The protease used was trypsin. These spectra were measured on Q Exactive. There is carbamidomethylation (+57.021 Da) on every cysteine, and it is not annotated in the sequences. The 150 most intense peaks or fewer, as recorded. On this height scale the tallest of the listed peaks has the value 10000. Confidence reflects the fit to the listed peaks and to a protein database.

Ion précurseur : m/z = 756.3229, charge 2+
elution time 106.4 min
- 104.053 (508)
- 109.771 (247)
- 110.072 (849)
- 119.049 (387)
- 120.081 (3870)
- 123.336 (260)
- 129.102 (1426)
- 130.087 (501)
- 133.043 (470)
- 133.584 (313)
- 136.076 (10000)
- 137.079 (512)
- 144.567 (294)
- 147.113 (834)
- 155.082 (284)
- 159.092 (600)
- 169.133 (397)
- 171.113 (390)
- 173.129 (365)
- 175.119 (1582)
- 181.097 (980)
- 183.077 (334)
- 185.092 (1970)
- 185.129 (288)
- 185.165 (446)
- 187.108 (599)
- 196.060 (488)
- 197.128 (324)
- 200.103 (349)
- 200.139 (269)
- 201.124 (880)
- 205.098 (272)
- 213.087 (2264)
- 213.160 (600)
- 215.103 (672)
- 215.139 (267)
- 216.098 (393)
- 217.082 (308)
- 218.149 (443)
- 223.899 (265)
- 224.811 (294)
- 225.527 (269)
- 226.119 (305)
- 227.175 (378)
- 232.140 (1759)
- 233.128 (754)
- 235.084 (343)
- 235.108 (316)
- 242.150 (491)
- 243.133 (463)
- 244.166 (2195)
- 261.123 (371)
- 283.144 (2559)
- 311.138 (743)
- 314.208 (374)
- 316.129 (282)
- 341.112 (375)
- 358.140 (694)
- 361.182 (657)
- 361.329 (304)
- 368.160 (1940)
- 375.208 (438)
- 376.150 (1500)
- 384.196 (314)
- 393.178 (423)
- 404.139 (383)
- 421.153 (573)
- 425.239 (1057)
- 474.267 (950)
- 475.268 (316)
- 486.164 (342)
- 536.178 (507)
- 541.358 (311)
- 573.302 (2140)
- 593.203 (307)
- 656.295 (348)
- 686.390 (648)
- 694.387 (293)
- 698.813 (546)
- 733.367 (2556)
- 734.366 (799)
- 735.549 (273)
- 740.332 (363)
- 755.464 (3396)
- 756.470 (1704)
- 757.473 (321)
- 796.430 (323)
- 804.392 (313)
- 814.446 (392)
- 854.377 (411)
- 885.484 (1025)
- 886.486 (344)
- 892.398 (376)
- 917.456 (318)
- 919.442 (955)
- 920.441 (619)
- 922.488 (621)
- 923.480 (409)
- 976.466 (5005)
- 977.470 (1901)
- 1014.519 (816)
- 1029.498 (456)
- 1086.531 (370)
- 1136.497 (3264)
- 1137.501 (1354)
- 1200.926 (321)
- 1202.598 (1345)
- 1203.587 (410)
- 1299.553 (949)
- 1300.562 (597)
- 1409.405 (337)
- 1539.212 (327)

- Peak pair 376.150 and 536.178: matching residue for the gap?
  That is a gap of 160.028, so it matches cysteine (C) with carbamidomethylation (residue mass 160.031).

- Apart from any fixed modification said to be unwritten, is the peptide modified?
  No reportable modification.

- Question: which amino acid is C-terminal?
  Arginine, symbol R.

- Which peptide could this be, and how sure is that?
  DPYCGWCVLEGR [almost certain, 99%]

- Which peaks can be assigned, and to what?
  133.043 (imm. C(cam)) | 136.076 (imm. Y) | 137.079 (imm. Y 13C) | 159.092 (imm. W) | 175.119 (y1) | 185.092 (a2) | 185.165 (int(VL-CO)) | 213.087 (b2) | 213.160 (int(VL)) | 215.139 (int(LE-CO)) | 232.140 (y2) | 233.128 (int(PY-CO)) | 243.133 (int(LE)) | 261.123 (int(PY)) | 358.140 (b3-H2O) | 361.182 (y3) | 376.150 (b3) | 404.139 (int(CGW)) | 421.153 (int(PYC)) | 474.267 (y4) | 475.268 (y4 13C) | 536.178 (b4) | 593.203 (b5) | 698.813 (y11^2) | 733.367 (y6) | 734.366 (y6 13C) | 919.442 (y7) | 920.441 (y7 13C) | 976.466 (y8) | 977.470 (y8 13C) | 1136.497 (y9) | 1137.501 (y9 13C) | 1299.553 (y10) | 1300.562 (y10 13C)

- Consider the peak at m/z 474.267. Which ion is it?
  The m/z 474.267 peak is y4, meaning the last 4 residues (LEGR), charge 1+.